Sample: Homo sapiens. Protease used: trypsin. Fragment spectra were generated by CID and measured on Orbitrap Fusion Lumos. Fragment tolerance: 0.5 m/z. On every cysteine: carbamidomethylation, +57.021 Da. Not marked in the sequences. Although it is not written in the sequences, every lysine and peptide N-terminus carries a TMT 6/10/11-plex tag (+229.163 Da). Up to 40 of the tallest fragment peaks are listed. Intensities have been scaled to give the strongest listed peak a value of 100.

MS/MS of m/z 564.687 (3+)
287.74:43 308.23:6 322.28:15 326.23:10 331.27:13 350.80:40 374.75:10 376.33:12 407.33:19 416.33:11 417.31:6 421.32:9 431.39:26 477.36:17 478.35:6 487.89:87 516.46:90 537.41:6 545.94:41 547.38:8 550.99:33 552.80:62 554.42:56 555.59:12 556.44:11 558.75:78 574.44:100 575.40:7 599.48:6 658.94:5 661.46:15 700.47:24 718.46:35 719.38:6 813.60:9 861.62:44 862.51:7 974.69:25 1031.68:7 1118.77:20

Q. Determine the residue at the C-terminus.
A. Lysine, i.e. K.

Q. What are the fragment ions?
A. y1 +K 376.33, y2 +T 477.36, y3 +P 574.44, y3^2 287.74, y4 +S 661.46, y4^2 331.27, y5 +G 718.46, y6^2 +L 416.33, b3 +NPL 554.42, b4^2 +P 326.23, b5^2 +P 374.75, b6 +I 861.62, b6^2 431.39, b7 +L 974.69, b7^2 487.89, b8 +G 1031.68, b8^2 516.46, b9 +S 1118.77, b11^2 +PT 658.94, y5-18 700.47, y6-18 813.60, y6-18^2 407.33, b3-17 537.41, b9-18^2 550.99, b10-18^2 599.48, precursor-18^3 558.75, y2 M+1 478.35, b3 M+1 555.59, y3 M+1 575.40, y5 M+1 719.38, b6 M+1 862.51

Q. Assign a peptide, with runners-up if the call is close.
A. {"NPLPPILGSPTK": "confident, 99%"}

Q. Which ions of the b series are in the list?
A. b3, b4, b5, b6, b7, b8, b9 and b11.